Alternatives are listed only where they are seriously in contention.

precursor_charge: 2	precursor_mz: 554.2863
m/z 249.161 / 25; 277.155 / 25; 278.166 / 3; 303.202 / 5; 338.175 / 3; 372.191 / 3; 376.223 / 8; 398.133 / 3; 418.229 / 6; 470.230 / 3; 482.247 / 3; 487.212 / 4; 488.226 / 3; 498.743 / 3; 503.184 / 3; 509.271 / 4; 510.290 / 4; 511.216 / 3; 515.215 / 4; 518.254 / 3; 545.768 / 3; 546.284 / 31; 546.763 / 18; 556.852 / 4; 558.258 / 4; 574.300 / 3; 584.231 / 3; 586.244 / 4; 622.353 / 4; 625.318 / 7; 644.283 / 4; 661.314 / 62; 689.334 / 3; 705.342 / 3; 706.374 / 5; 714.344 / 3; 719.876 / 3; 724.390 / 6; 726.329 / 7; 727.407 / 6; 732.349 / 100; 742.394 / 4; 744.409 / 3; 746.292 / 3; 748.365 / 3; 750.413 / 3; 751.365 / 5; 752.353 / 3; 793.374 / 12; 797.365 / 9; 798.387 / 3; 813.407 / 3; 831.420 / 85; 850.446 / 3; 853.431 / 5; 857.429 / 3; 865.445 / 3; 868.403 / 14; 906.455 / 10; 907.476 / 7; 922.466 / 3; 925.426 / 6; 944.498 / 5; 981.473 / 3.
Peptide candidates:
1. YIVALDEER [very likely]
Modified residues: none
Elemental formula: C49H78N12O17
Monoisotopic mass: 1106.5608 Da
Explained intensity: 54%
Bonds covered: 4 of 8
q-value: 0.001
Order taken from the database: L5-R9
Marked peaks: 249.16 = a2+ | 277.16 = b2+ | 376.22 = b3+ | 644.28 = y5-NH3+ | 661.31 = y5+ | 714.34 = y6-H2O+ | 732.35 = y6+ | 813.41 = y7-H2O+ | 831.42 = y7+ | 944.50 = y8+

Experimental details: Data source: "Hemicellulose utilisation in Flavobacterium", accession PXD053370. The sample was obtained from Flavobacterium sp. F52. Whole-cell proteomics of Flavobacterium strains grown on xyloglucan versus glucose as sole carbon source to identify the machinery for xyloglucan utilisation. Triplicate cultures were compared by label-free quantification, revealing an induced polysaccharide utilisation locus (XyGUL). Experimental condition: material: whole cells; medium: minimal A medium with glucose. For digestion, trypsin was used. For these measurements the instrument was Orbitrap Fusion.